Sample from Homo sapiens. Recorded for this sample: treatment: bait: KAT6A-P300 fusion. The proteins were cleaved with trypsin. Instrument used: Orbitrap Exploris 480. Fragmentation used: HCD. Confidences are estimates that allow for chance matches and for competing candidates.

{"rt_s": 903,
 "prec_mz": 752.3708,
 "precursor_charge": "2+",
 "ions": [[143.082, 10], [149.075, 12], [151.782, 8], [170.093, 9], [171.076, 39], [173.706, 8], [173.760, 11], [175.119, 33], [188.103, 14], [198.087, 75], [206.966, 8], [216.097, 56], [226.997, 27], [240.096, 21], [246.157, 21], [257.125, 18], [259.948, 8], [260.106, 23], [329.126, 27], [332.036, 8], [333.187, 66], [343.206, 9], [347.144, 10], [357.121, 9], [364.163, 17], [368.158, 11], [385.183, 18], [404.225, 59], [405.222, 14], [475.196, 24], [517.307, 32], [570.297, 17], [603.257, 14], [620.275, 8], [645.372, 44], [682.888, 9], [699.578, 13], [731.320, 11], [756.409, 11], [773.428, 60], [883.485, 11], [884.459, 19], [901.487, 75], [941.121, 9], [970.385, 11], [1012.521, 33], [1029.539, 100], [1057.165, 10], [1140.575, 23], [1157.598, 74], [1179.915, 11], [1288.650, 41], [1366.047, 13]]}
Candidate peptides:
  [+57.0215]-ASMQQQQQLASAR (prob. 0.75)
  something unlisted (prob. 0.25)
Observed mass: 1502.727 Da
Identified fragments: y1 at 175.12; a2 at 188.10; b2-H2O at 198.09; b2 at 216.10; y2 at 246.16; int(QQ) at 257.13; int(MQ) at 260.11; b3-H2O at 329.13; y3 at 333.19; b3 at 347.14; int(QQQ) at 385.18; y4 at 404.23; b4 at 475.20; y5 at 517.31; y10-H2O²⁺ at 570.30; b5 at 603.26; y6 at 645.37; b6 at 731.32; y7-NH3 at 756.41; y7 at 773.43; y8-H2O at 883.49; y8-NH3 at 884.46; y8 at 901.49; b8-NH3 at 970.39; y9-NH3 at 1012.52; y9 at 1029.54; y10-NH3 at 1140.58; y10 at 1157.60; y11 at 1288.65